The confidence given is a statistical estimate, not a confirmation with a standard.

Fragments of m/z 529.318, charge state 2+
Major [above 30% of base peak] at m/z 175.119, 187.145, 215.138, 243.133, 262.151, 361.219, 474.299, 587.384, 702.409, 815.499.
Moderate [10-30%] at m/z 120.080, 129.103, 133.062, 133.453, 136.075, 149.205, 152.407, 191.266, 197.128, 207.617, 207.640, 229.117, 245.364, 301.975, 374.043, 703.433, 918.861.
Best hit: ELLDLLVSR (very high)
Modifications: none
Molecular formula: C47H84N12O15
Theoretical neutral mass: 1056.6179 Da
Backbone bonds with an ion: 7 of 8
Fragment ions:
ion	m/z
y1	175.119
y2	262.151
y3	361.219
y4	474.299
y5	587.384
y6	702.409
y7	815.499
b2	243.133
a2	215.138
int(LD)	229.117

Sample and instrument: The digesting enzyme was trypsin. Fragmentation was carried out by HCD, with Q Exactive as the instrument.